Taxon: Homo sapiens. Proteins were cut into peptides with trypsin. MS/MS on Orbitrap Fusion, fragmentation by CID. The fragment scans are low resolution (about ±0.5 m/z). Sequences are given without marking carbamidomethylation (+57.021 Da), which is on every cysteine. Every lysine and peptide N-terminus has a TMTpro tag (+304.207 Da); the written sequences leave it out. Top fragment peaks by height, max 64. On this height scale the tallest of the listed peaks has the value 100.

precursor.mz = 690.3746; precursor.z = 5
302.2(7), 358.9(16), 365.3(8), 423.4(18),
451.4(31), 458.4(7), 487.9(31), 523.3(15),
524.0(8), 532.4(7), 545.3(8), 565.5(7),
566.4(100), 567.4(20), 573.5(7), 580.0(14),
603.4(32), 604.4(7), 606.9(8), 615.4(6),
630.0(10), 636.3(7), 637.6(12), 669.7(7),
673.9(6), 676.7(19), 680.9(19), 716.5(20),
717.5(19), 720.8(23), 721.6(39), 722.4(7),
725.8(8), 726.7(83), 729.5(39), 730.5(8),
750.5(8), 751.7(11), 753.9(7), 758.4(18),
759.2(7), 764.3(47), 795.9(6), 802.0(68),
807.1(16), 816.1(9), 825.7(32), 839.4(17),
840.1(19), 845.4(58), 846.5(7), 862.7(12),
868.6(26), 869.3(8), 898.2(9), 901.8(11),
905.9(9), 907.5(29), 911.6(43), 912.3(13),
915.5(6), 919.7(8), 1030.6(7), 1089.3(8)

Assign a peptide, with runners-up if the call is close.
VQALEEANNDLENKIQDWYDK
Assignment confidence: 99%
Close rivals: none found

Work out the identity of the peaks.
{"358.9": "b4^2", "365.3": "y3^2", "423.4": "b5^2", "451.4": "y1", "458.4": "y4^2", "487.9": "b6^2", "523.3": "b7^2", "532.4": "b2", "566.4": "y2", "567.4": "y2 13C", "580.0": "y6^2", "603.4": "b3", "604.4": "b3 13C", "636.3": "y7^2", "716.5": "b4", "729.5": "y3", "730.5": "y3 13C", "751.7": "b11^2", "802.0": "y14^3", "807.1": "b12-H2O^2", "816.1": "b12^2", "825.7": "y15^3", "845.4": "b5", "846.5": "b5 13C", "868.6": "y16^3", "911.6": "y17^3", "915.5": "y4", "1089.3": "b14^2"}

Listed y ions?
y1, y2, y3, y4, y6, y7, y14, y15, y16 and y17.

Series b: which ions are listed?
b2, b3, b4, b5, b6, b7, b11, b12 and b14.